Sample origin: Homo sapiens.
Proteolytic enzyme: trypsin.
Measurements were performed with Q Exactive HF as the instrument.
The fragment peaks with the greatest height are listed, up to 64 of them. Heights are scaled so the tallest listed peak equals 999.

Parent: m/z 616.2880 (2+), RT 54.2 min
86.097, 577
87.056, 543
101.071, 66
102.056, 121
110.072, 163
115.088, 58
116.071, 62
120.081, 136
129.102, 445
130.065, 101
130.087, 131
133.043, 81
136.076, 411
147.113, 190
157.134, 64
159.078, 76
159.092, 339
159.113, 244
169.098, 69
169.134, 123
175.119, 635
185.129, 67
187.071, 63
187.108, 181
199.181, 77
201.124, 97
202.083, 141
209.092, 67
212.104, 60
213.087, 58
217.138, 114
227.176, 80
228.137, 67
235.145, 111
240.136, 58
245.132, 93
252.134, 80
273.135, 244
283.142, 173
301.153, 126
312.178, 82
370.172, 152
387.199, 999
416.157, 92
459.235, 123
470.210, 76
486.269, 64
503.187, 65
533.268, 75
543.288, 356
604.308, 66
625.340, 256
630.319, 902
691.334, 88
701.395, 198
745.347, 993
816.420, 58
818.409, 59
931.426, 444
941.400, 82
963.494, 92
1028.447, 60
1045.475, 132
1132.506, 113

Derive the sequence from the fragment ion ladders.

The precursor, m/z 616.2880 with charge state 2+, has neutral mass 1230.561 Da.

y ions in order from the C-terminus, measured from water plus a proton (19.018):
y1 175.119: +156.101 = R
y3 387.199: +212.080 = possibly D + P
y4 486.269: +99.070 = V
y5 543.288: +57.019 = G
y6 630.319: +87.031 = S
y7 745.347: +115.028 = D
y8 931.426: +186.079 = W
y9 1045.475: +114.049 = N
y10 1132.506: +87.031 = S
The last y ion falls 99.06 short of MH+, which corresponds to V

b fragments, read from the N-terminus, starting with one proton (1.007):
b2 187.108: +186.101 = possibly S + V
b3 301.153: +114.045 = N

That gives VSNWDSGV(212.080 Da)R; these steps do not settle the rest.

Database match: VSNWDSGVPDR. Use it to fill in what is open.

The gap of 212.080 is PD, calculated 212.080.
Whole peptide: calculated 1230.563 Da, measured 1230.561.

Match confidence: high
Fragment annotation:
y1+: 175.119
y3+: 387.199
y4+: 486.269
y5+: 543.288
y6+: 630.319
y7+: 745.347
y8+: 931.426
y9+: 1045.475
y10+: 1132.506
b2+: 187.108
b3+: 301.153
y3-NH3+: 370.172
y9-NH3+: 1028.447
b2-H2O+: 169.098
b3-H2O+: 283.142
a2+: 159.113
SN internal: 202.083
PD internal: 213.087
NWD internal: 416.157
SNWD internal: 503.187
Imm-N: 87.056
Imm-W: 159.092